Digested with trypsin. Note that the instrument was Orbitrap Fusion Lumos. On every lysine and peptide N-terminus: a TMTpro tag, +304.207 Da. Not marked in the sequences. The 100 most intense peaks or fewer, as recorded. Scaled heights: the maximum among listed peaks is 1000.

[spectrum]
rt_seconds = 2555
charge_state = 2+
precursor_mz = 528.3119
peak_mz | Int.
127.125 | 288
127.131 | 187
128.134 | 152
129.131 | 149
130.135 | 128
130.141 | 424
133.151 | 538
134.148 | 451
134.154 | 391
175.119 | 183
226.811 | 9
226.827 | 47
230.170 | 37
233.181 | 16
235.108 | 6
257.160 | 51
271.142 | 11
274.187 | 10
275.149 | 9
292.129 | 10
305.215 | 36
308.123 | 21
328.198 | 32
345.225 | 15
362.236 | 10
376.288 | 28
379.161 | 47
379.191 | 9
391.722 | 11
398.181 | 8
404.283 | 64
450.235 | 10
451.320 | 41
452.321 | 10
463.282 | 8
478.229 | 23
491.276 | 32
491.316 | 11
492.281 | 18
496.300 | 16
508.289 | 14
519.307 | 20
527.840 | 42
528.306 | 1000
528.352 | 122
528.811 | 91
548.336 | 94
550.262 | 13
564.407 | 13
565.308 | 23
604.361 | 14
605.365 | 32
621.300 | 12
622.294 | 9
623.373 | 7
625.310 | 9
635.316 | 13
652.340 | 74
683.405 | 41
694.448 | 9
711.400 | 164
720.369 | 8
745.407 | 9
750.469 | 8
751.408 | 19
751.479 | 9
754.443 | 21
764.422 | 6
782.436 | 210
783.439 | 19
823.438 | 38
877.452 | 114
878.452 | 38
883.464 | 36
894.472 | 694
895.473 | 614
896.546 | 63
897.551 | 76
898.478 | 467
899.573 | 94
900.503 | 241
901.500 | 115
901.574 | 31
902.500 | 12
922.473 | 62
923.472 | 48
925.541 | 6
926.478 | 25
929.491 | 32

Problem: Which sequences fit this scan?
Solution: VSGYAVR
Reliability: confident

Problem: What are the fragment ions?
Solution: reporter at 127.125 | reporter at 127.131 | reporter at 128.134 | reporter at 129.131 | reporter at 130.135 | reporter at 130.141 | reporter at 133.151 | reporter at 134.148 | reporter at 134.154 | y_1 at 175.119 | y_2-NH3 at 257.160 | y_2 at 274.187 | internal GYA at 292.129 | intact tag at 305.215 | internal SGY at 308.123 | y_3-NH3 at 328.198 | y_3 at 345.225 | a_1 at 376.288 | internal SGYA at 379.161 | b_1 at 404.283 | b_2 at 491.316 | y_4 at 508.289 | parent-H2O^2+ at 519.307 | b_3 at 548.336 | y_5 at 565.308 | y_6-NH3 at 635.316 | y_6 at 652.340 | a_4 at 683.405 | b_4 at 711.400 | a_5 at 754.443 | b_5-H2O at 764.422 | b_5 at 782.436 | b_5 isotope at 783.439

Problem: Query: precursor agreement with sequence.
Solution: Using the theoretical m/z of 528.3121, one obtains an error of -0.3 ppm.

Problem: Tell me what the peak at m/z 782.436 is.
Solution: m/z 782.436, ion b_5, the first 5 residues (VSGYA), charge 1+.

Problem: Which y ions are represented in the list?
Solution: y1, y2, y3, y4, y5 and y6.